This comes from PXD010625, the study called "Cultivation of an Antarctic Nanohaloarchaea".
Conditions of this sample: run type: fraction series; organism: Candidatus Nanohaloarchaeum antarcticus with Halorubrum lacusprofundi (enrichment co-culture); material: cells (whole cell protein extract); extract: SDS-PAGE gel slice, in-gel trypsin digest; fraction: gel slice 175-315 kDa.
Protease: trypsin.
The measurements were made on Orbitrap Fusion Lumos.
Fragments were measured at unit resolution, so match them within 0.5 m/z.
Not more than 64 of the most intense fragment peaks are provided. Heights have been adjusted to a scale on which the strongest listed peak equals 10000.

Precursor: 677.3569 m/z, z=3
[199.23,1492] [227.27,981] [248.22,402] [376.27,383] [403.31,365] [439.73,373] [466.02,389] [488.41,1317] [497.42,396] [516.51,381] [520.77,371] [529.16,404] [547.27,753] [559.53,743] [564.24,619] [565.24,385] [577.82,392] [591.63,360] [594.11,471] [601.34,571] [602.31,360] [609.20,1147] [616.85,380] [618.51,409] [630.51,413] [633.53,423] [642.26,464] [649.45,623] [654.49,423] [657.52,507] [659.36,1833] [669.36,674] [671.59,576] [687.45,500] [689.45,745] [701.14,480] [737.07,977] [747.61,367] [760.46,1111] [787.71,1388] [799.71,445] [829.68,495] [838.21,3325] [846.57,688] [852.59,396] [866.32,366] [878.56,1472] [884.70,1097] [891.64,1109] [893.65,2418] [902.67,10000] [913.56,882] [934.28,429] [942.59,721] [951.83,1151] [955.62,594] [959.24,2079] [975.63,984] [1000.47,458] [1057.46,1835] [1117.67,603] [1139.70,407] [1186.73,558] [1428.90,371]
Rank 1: LLETTARQPEMAAELQTK (99%)
Chemical formula: C86H148N24O30S | Monoisotopic mass: 2029.0514 Da | Intensity explained: 52%
Peak annotations: a2+ at 199.23, b2+ at 227.27, y2+ at 248.22, y3+ at 376.27, y10++ at 559.53, y5+ at 618.51, y6+ at 689.45, y13++ at 737.07, y7+ at 760.46, y14++ at 787.71, y15++ at 838.21, y8+ at 891.64, y16-H2O++ at 893.65, y16++ at 902.67, b8+ at 913.56, b17++ at 942.59, y17++ at 959.24, y10+ at 1117.67, b10+ at 1139.70